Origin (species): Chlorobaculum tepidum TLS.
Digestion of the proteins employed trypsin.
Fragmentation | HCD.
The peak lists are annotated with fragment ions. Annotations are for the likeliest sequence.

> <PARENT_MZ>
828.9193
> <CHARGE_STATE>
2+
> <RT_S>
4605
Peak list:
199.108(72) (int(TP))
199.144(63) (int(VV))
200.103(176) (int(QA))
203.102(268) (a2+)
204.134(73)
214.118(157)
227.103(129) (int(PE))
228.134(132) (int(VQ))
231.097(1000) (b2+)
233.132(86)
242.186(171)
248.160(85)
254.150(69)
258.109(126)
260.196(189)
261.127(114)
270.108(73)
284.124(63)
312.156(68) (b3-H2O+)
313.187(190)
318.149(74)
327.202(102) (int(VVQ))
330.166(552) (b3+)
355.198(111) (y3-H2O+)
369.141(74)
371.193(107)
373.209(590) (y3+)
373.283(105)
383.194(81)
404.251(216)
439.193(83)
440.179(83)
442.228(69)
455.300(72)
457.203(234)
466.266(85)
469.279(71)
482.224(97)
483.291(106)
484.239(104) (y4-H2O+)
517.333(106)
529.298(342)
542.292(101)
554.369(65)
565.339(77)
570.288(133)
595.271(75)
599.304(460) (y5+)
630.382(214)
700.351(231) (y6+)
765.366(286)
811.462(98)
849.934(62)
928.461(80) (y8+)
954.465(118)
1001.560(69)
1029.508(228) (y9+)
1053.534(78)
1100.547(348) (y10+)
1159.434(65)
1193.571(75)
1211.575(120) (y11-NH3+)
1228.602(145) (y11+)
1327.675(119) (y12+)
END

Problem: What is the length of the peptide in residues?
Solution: Peptide length = 15 residues.

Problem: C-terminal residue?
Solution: The residue is lysine (K).

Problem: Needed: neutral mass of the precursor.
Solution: The neutral mass is 1655.824 Da, from (m/z − 1.00728) × 2.

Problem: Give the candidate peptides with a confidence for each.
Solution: TEVVQATVETPEPEK
Chance of being right: 99%